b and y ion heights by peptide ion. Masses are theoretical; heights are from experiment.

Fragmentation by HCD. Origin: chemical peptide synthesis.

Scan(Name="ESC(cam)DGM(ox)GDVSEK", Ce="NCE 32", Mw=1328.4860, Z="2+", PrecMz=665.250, ions=[(147.113, 2520, "y1"), (217.082, 1132, "b2"), (276.155, 1871, "y2"), (363.187, 8022, "y3"), (377.113, 780, "b3"), (462.256, 4021, "y4"), (492.139, 593, "b4"), (557.213, 3804, "y10++"), (577.283, 1190, "y5"), (600.729, 1165, "y11++"), (634.304, 10000, "y6"), (781.340, 2128, "y7"), (838.361, 7876, "y8"), (953.388, 7295, "y9"), (1113.419, 1533, "y10")])

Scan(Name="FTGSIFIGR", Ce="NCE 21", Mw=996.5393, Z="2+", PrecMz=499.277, ions=[(175.119, 342, "y1"), (232.140, 1063, "y2"), (249.123, 4285, "b2"), (345.224, 831, "y3"), (375.219, 196, "y7++"), (393.177, 865, "b4"), (425.743, 367, "y8++"), (492.293, 8374, "y4"), (506.261, 1204, "b5"), (605.377, 1372, "y5"), (692.409, 922, "y6"), (749.430, 10000, "y7"), (766.413, 226, "b7"), (850.478, 1948, "y8")])

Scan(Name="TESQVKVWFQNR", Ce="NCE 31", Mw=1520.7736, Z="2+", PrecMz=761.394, ions=[(175.119, 878, "y1"), (231.098, 4270, "b2"), (289.162, 689, "y2"), (318.130, 845, "b3"), (417.220, 1140, "y3"), (446.188, 2581, "b4"), (489.269, 675, "y7++"), (538.804, 462, "y8++"), (545.257, 2295, "b5"), (564.289, 2883, "y4"), (602.833, 437, "y9++"), (646.349, 5527, "y10++"), (673.352, 361, "b6"), (710.870, 633, "y11++"), (750.368, 10000, "y5"), (772.420, 2335, "b7"), (849.437, 8438, "y6"), (958.499, 414, "b8"), (977.532, 9336, "y7"), (1076.600, 3557, "y8"), (1105.568, 215, "b9"), (1204.659, 623, "y9"), (1233.626, 112, "b10"), (1291.691, 1394, "y10")])

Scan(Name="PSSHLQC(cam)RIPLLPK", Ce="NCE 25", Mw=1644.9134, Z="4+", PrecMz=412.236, ions=[(147.113, 2423, "y1"), (185.092, 322, "b2"), (205.095, 867, "b4++"), (244.166, 4053, "y2"), (261.637, 363, "b5++"), (284.197, 340, "y5++"), (322.824, 506, "b8+++"), (357.250, 460, "y3"), (360.519, 1702, "b9+++"), (392.870, 1249, "b10+++"), (409.183, 2015, "b4"), (430.564, 2742, "b11+++"), (458.939, 1238, "y11+++"), (468.259, 983, "b12+++"), (483.732, 418, "b8++"), (487.950, 1442, "y12+++"), (498.805, 1351, "y8++"), (516.961, 10000, "y13+++"), (522.267, 449, "b5"), (540.274, 2166, "b9++"), (562.834, 2556, "y9++"), (567.386, 773, "y5"), (588.801, 1060, "b10++"), (619.376, 1423, "y10++"), (645.343, 8574, "b11++"), (687.906, 1012, "y11++"), (701.885, 2269, "b12++")])

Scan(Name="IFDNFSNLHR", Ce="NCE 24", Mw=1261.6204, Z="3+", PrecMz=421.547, ions=[(175.119, 2208, "y1"), (213.135, 149, "y3++"), (261.160, 1305, "b2"), (270.156, 177, "y4++"), (312.178, 2871, "y2"), (313.672, 431, "y5++"), (376.187, 213, "b3"), (387.206, 1659, "y6++"), (425.262, 1405, "y3"), (444.228, 3350, "y7++"), (490.230, 345, "b4"), (501.741, 8511, "y8++"), (539.305, 2507, "y4"), (544.762, 28, "b9++"), (575.275, 10000, "y9++"), (626.337, 5596, "y5"), (637.298, 227, "b5"), (724.330, 22, "b6"), (773.405, 2019, "y6"), (838.373, 120, "b7"), (887.448, 964, "y7"), (1002.475, 432, "y8")])

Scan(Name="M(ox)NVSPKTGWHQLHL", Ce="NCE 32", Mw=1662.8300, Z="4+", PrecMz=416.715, ions=[(132.102, 3804, "y1"), (262.086, 1167, "b2"), (269.161, 10000, "y2"), (324.185, 2786, "y5++"), (382.245, 1677, "y3"), (406.224, 4219, "y10+++"), (435.235, 2561, "y11+++"), (445.735, 2239, "y7++"), (496.259, 4397, "y8++"), (510.303, 3035, "y4"), (560.307, 1379, "y9++"), (608.833, 2235, "y10++"), (647.362, 3325, "y5"), (652.349, 1366, "y11++"), (890.463, 1710, "y7"), (991.511, 1754, "y8")])

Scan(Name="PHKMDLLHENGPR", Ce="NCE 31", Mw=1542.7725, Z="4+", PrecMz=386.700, ions=[(165.100, 699, "y3++"), (175.119, 9688, "y1"), (222.122, 1072, "y4++"), (235.119, 4712, "b2"), (272.172, 3308, "y2"), (305.144, 1013, "b5++"), (324.841, 547, "b8+++"), (329.193, 6035, "y3"), (355.172, 7935, "y6++"), (361.686, 972, "b6++"), (363.214, 880, "b3"), (411.714, 2488, "y7++"), (443.236, 10000, "y4"), (468.257, 9521, "y8++"), (482.914, 5234, "y12+++"), (486.758, 1638, "b8++"), (494.254, 1362, "b4"), (525.770, 1426, "y9++"), (572.279, 9878, "y5"), (591.290, 3152, "y10++"), (655.338, 1566, "y11++"), (709.338, 5781, "y6"), (822.422, 1042, "y7"), (835.449, 768, "b7")])

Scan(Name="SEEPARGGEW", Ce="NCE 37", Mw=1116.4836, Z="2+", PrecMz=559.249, ions=[(205.097, 1512, "y1"), (217.082, 5225, "b2"), (346.124, 386, "b3"), (386.690, 911, "y7++"), (604.284, 518, "y5"), (670.315, 156, "b6"), (675.321, 918, "y6"), (727.337, 112, "b7"), (772.374, 10000, "y7"), (784.358, 181, "b8"), (901.416, 2605, "y8"), (913.401, 656, "b9"), (1030.459, 68, "y9")])

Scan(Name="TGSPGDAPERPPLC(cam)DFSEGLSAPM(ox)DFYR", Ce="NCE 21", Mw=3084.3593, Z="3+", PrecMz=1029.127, ions=[(159.076, 439, "b2"), (175.119, 699, "y1"), (246.108, 1210, "b3"), (338.182, 702, "y2"), (343.161, 182, "b4"), (400.183, 431, "b5"), (422.687, 1282, "y6++"), (458.205, 232, "y7++"), (485.251, 922, "y3"), (515.210, 2144, "b6"), (558.263, 341, "y9++"), (586.247, 2617, "b7"), (586.774, 157, "y10++"), (600.278, 249, "y4"), (638.320, 240, "b13++"), (651.295, 163, "y11++"), (694.811, 303, "y12++"), (718.335, 557, "b14++"), (768.345, 195, "y13++"), (775.849, 482, "b15++"), (812.342, 399, "b9"), (825.859, 245, "y14++"), (844.366, 10000, "y6"), (849.383, 1304, "b16++"), (892.899, 1086, "b17++"), (915.403, 4404, "y7"), (957.420, 1904, "b18++"), (968.443, 1805, "b10"), (985.931, 1685, "b19++"), (1002.435, 8770, "y8"), (1042.473, 4761, "b20++"), (1059.469, 1338, "y18++"), (1085.989, 2227, "b21++"), (1115.519, 1035, "y9"), (1121.508, 2443, "b22++"), (1137.520, 576, "y19++"), (1172.541, 2561, "y10"), (1250.567, 2913, "y21++"), (1275.633, 309, "b13"), (1286.086, 1119, "y22++"), (1301.583, 1333, "y11"), (1343.599, 243, "y23++"), (1372.110, 352, "y24++"), (1388.615, 845, "y12"), (1420.636, 632, "y25++")])

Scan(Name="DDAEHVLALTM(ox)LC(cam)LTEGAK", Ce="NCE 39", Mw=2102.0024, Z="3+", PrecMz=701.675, ions=[(147.113, 10000, "y1"), (218.150, 1290, "y2"), (231.061, 919, "b2"), (275.171, 2744, "y3"), (302.098, 460, "b3"), (404.214, 2102, "y4"), (505.262, 2463, "y5"), (568.200, 4612, "b5"), (618.346, 2581, "y6"), (667.268, 3604, "b6"), (778.376, 2881, "y7"), (780.352, 3108, "b7"), (851.389, 3604, "b8"), (891.460, 1597, "y8"), (964.473, 881, "b9")])

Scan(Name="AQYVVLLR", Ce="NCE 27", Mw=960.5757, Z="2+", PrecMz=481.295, ions=[(175.119, 369, "y1"), (200.103, 4851, "b2"), (288.203, 325, "y2"), (300.216, 25, "y5++"), (363.166, 1083, "b3"), (381.747, 74, "y6++"), (401.287, 939, "y3"), (445.777, 75, "y7++"), (462.235, 201, "b4"), (500.355, 2522, "y4"), (561.303, 58, "b5"), (599.424, 3064, "y5"), (674.387, 27, "b6"), (762.487, 10000, "y6"), (890.546, 31, "y7")])